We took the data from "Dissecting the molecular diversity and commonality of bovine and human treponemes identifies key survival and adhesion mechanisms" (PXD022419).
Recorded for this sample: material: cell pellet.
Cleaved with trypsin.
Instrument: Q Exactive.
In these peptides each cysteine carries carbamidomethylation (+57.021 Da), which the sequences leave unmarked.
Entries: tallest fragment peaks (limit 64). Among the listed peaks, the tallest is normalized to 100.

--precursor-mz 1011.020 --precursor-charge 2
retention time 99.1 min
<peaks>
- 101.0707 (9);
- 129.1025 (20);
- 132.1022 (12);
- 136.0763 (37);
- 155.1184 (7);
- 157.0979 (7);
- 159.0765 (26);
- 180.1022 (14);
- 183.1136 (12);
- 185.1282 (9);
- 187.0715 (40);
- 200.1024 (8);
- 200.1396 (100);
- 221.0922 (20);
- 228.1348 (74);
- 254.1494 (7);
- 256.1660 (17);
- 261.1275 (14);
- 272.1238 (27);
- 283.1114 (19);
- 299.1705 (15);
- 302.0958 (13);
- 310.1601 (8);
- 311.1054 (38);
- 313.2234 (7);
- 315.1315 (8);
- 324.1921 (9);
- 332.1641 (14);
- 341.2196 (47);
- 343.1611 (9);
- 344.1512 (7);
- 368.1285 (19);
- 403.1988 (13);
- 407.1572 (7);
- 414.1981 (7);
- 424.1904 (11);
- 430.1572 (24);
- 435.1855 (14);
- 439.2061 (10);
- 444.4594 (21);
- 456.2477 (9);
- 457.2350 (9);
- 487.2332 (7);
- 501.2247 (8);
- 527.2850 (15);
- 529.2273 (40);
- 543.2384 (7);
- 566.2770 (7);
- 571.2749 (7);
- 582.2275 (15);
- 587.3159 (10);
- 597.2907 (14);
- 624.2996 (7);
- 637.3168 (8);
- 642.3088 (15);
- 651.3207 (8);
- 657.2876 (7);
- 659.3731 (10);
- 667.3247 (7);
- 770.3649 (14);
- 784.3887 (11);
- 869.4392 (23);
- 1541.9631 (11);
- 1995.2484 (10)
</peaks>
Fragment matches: 101.0707 Imm-Q, 132.1022 y_1, 136.0763 Imm-Y, 185.1282 y_2-H2O, 200.1396 a_2, 228.1348 b_2, 256.1660 internal LAA, 272.1238 internal GVD, 299.1705 internal AQV, 313.2234 a_3, 315.1315 internal DAQ, 324.1921 b_3-NH3, 332.1641 internal ALM[Oxidation], 341.2196 b_3, 343.1611 internal GVDA, 368.1285 internal M[Oxidation]YG, 403.1988 internal AALM[Oxidation], 414.1981 internal DAQV, 424.1904 internal LM[Oxidation]Y, 430.1572 internal DDAQ, 435.1855 internal YGVD, 456.2477 b_4, 571.2749 b_5, 624.2996 b_6-H2O, 637.3168 y_6, 642.3088 b_6, 770.3649 b_7, 869.4392 b_8
Peptide matches:
1. NLIDDAQVLAALM[Oxidation]YGVDAL (prob. 99%)
Molecular formula: C89H145N21O30S | Monoisotopic mass: 2020.0187 Da | Matched intensity: 53% | Backbone bonds with an ion: 9 of 18 | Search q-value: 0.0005 | Protein: ArgE/DapE family peptidase (HMPREF9195_02074, A0AA87TE75)